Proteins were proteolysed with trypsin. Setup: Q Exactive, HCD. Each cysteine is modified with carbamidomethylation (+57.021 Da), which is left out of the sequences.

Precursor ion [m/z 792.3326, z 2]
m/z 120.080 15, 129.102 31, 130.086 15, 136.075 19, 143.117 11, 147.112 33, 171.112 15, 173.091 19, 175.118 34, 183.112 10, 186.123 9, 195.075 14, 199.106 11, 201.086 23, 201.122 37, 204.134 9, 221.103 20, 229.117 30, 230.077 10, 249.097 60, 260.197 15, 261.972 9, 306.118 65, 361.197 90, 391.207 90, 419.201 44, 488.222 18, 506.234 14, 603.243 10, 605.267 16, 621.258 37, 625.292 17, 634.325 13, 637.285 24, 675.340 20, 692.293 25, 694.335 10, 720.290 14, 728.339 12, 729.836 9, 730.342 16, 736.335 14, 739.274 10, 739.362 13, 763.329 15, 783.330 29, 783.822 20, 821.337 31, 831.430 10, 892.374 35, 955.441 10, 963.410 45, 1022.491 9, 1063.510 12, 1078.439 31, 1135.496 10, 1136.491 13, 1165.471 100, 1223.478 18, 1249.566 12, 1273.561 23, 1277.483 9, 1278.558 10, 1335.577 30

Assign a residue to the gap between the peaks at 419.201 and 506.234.
The residue mass of serine (S) is 87.032, which matches the gap of 87.033.

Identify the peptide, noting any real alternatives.
(pyro)-QHGISDAATDEDWR, probability 90%

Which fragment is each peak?
y1 (175.12), y2 (361.20), y4 (605.27), y5 (720.29), y6 (821.34), y7 (892.37), y8 (963.41), y9 (1078.44), y10 (1165.47), y11 (1278.56), y12 (1335.58), b2 (249.10), b3 (306.12), b4 (419.20), b5 (506.23), b6 (621.26), b7 (692.29), b8 (763.33), b12 (1223.48), b5-18 (488.22), b6-18 (603.24), a2 (221.10), a4 (391.21), prec-18(2+) (783.33), prec-17(2+) (783.82), internal GI-28 (143.12), internal GI (171.11), internal AT (173.09), internal IS-18 (183.11), internal IS (201.12)